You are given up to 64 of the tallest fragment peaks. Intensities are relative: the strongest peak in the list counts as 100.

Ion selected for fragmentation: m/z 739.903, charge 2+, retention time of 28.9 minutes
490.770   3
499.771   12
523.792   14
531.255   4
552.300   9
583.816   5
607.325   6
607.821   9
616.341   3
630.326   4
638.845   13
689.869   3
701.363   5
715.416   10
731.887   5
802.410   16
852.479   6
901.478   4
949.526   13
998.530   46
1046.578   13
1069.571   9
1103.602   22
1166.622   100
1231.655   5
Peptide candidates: {"IAQPAPVTAVSDGPR": "confident, 99%"}
Modified residues: none | Theoretical neutral mass: 1477.7889 Da | Explained intensity: 65% | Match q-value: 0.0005 | Precursor neutral mass: 1477.791 Da | Residues the ladder does not order: I1-Q3, S11-R15
Interpreted peaks:
mz,ion
531.26,y5
630.33,y6
701.36,y7
802.41,y8
901.48,y9
998.53,y10
499.77,y10 2+
1069.57,y11
1166.62,y12
583.82,y12 2+
490.77,y10-H2O 2+
638.85,y13-H2O 2+

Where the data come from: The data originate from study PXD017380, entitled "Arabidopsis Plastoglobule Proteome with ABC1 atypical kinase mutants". Source organism: Arabidopsis thaliana. Experimental condition: strain: Col-0; time: 2.5 weeks growth; medium: soil, 16 hour photoperiod. Cleavage enzyme: trypsin. The mass spectrometer was Q Exactive.